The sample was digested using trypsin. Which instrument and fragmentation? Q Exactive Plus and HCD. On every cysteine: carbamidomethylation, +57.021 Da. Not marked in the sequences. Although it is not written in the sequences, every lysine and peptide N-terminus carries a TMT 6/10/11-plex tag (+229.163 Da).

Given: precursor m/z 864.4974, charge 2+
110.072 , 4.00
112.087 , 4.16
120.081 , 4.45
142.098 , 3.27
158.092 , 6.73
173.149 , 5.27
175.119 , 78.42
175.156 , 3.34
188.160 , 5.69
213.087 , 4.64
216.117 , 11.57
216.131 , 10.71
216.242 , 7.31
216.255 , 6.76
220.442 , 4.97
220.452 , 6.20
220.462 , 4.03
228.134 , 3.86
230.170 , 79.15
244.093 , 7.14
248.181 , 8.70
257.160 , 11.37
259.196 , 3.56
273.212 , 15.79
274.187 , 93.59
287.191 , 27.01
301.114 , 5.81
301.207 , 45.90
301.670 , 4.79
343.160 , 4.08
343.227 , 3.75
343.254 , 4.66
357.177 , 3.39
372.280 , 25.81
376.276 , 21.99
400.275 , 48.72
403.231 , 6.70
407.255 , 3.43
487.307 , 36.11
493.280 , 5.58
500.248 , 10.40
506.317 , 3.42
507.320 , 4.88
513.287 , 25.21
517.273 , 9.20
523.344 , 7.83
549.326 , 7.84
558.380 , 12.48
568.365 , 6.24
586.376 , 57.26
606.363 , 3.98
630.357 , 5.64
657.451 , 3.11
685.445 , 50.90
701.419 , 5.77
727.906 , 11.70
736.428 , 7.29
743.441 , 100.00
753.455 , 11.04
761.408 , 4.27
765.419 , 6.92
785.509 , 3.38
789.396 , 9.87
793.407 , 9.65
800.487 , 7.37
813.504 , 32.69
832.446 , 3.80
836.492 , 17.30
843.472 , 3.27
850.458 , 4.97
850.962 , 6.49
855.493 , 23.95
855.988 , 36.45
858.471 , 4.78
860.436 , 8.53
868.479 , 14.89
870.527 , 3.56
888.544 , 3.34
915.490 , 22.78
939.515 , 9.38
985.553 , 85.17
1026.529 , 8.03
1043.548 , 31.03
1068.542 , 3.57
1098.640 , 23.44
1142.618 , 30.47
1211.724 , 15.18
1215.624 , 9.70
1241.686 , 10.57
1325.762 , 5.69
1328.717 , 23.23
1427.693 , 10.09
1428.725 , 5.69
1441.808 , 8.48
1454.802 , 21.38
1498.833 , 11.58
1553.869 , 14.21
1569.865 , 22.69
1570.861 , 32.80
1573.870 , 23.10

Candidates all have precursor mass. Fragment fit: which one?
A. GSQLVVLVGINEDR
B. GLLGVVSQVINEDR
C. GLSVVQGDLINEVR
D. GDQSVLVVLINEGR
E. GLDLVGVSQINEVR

C, which is GLSVVQGDLINEVR. Matched b and y ions: 6 for A, 7 for B, 26 for C, 4 for D and 14 for E.

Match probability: 0.99
Annotated peaks:
y6 743.441
y2 274.187
b8 985.553
tag ion 230.170
y1 175.119
b4 586.376
b5 685.445
b2 400.275
prec-17^2+ 855.988
b3 487.307
b6 813.504
y9 1043.548
y10 1142.618
b1 287.191
a2 372.280
prec-18^2+ 855.493
b9 1098.640
y12 1328.717
y8 915.490
b12 1454.802
b10 1211.724
b13 1553.869
a4 558.380
y2-17 257.160
y11 1241.686
y4-17 500.248
y4 517.273
y13 1441.808
y9-17 1026.529
internal-NE 244.093
y1-17 158.092
y3 403.231
b4-18 568.365
internal-QGD 301.114
b11 1325.762
y5 630.357
y7 858.471
imm R-17 112.087
internal-NEV 343.160
internal-VQ 228.134
b7 870.527
a1 259.196
internal-INE 357.177
a6 785.509
a5 657.451